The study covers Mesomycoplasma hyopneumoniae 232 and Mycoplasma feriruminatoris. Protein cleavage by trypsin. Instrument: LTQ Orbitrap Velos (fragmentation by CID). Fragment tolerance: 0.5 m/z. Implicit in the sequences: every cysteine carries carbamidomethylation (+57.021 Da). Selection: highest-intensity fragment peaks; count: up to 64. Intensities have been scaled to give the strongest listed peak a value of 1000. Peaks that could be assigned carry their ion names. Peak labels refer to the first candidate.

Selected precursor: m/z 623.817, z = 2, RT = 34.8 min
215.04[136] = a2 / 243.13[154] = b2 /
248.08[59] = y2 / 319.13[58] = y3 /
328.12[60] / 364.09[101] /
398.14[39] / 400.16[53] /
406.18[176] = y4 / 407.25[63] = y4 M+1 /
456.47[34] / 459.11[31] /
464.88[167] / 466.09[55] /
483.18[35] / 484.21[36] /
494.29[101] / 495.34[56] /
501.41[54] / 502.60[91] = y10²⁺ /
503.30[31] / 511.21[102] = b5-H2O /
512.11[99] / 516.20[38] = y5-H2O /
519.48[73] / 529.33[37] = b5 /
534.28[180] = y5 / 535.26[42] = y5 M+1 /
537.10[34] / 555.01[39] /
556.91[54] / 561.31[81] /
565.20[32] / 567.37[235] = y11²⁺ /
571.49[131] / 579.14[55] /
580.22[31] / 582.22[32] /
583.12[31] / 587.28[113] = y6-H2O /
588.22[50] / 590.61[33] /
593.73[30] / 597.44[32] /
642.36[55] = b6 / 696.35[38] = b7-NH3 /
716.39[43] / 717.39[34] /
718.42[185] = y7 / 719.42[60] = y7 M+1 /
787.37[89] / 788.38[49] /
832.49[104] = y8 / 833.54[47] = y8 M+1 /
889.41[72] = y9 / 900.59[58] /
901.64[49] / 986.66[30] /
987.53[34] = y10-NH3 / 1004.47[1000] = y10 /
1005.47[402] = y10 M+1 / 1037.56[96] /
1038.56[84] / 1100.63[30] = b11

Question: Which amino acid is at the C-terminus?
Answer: Lysine, symbol K.

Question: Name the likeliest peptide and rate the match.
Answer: LEDGNIAQSATK
How sure: near certain
Next best: -

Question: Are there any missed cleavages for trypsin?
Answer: There are none.

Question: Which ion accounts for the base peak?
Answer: The signal at m/z 1004.47 corresponds to y10, namely the last 10 residues (DGNIAQSATK), charge 1+.

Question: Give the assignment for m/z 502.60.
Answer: You are looking at y10²⁺ at m/z 502.60, which corresponds to the last 10 residues (DGNIAQSATK), charge 2+.

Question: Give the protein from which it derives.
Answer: Uncharacterized protein (mhp493, Q600G2, Mesomycoplasma hyopneumoniae), residues 136 to 147.